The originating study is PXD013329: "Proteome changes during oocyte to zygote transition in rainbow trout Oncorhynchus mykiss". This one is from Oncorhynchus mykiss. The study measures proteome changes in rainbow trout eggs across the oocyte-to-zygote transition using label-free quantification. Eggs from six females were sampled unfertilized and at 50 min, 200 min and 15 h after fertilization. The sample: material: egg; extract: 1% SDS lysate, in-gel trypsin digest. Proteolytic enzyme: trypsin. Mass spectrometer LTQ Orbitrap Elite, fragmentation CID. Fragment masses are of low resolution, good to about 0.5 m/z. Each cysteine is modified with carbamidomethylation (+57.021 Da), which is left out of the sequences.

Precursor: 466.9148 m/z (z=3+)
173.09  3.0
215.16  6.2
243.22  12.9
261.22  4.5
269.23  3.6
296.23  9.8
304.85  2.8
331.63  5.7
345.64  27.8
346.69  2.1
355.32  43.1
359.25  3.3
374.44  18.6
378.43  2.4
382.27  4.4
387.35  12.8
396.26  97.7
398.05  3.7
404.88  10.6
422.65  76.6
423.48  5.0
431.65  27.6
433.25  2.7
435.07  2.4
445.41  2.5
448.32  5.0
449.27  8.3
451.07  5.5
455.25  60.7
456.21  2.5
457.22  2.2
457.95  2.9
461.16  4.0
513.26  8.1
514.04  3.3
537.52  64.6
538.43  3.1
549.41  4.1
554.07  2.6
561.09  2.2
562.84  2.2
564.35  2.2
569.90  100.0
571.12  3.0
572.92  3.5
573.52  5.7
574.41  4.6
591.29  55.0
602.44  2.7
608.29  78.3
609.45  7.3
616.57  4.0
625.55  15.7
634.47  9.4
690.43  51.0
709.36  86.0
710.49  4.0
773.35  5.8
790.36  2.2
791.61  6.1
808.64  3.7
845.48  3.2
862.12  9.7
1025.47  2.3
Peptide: IEGYQVTAYLNK, probability 0.99
PTMs: none
Theoretical neutral mass: 1397.7191 Da
Precursor error: +2.5 ppm
Matched intensity: 78%
Cleavages seen: 7 of 11
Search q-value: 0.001
Residues whose order the peaks leave open: I1-E2, G3-Q5, N11-K12
Fragment annotation:
- 261.22: y2
- 374.44: y3
- 537.52: y4
- 608.29: y5
- 709.36: y6
- 355.32: y6^2
- 808.64: y7
- 404.88: y7^2
- 243.22: b2
- 591.29: b5
- 690.43: b6
- 345.64: b6^2
- 396.26: b7^2
- 431.65: b8^2
- 1025.47: b9
- 513.26: b9^2
- 569.90: b10^2
- 634.47: y11-18^2
- 387.35: b7-18^2
- 422.65: b8-18^2
- 215.16: a2
- 538.43: y4+i
- 609.45: y5+i
- 710.49: y6+i